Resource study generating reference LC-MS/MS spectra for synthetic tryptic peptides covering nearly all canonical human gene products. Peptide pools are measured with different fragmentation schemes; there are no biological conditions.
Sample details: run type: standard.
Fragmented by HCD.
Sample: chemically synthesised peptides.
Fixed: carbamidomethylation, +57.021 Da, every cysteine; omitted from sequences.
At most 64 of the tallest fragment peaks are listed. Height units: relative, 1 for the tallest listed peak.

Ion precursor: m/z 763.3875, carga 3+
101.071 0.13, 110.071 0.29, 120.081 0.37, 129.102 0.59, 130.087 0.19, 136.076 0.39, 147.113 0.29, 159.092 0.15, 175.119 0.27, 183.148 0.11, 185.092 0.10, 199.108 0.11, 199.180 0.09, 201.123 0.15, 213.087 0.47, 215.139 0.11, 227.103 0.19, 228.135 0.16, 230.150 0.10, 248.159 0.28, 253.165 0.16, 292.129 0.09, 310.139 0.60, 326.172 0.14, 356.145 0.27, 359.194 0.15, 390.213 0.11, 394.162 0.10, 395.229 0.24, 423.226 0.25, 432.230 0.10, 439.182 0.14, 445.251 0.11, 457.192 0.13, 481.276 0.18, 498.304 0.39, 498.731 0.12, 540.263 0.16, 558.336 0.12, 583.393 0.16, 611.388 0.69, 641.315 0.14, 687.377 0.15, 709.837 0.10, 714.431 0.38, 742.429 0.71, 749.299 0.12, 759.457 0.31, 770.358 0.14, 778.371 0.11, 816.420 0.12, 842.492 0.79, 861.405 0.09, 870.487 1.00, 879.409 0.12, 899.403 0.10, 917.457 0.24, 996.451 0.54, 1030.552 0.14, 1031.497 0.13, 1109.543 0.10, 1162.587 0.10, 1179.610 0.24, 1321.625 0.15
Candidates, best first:
1. IRVELMQPPDLPEETYETK: very high, 99%
PTMs: none
Formula: C101H162N24O34S
Share of listed intensity explained: 73%
Bonds covered: 13 of 18
Observed mass: 2287.141 Da
Order not fixed by the main ion series: I1-E4, P9-D10, Y16-E17
Matched peaks:
101.071 0.13 imm Q, 110.071 0.29 ?, 120.081 0.37 ?, 129.102 0.59 y1-H2O, 130.087 0.19 y1-NH3, 136.076 0.39 imm Y, 147.113 0.29 y1, 159.092 0.15 ?, 175.119 0.27 ?, 183.148 0.11 ?, 185.092 0.10 internal PD-CO, 199.108 0.11 internal PE-CO, 199.180 0.09 ?, 201.123 0.15 ?, 213.087 0.47 internal PD, 215.139 0.11 ?, 227.103 0.19 internal PE, 228.135 0.16 ?, 230.150 0.10 y2-H2O, 248.159 0.28 y2, 253.165 0.16 b2-NH3, 292.129 0.09 ?, 310.139 0.60 internal PPD, 326.172 0.14 internal PDL, 356.145 0.27 internal PEE, 359.194 0.15 y3-H2O, 390.213 0.11 ?, 394.162 0.10 internal ETY, 395.229 0.24 ?, 423.226 0.25 internal PPDL, 432.230 0.10 ?, 439.182 0.14 ?, 445.251 0.11 ?, 457.192 0.13 internal PEET, 481.276 0.18 b4-NH3, 498.304 0.39 b4, 498.731 0.12 y8++, 540.263 0.16 y4, 558.336 0.12 ?, 583.393 0.16 a5, 611.388 0.69 b5, 641.315 0.14 y5, 687.377 0.15 ?, 709.837 0.10 y12++, 714.431 0.38 a6, 742.429 0.71 b6, 749.299 0.12 internal PEETYE, 759.457 0.31 ?, 770.358 0.14 y6, 778.371 0.11 ?, 816.420 0.12 ?, 842.492 0.79 a7, 861.405 0.09 ?, 870.487 1.00 b7, 879.409 0.12 ?, 899.403 0.10 y7, 917.457 0.24 ?, 996.451 0.54 y8, 1030.552 0.14 ?, 1031.497 0.13 ?, 1109.543 0.10 y9, 1162.587 0.10 b10-NH3, 1179.610 0.24 b10, 1321.625 0.15 y11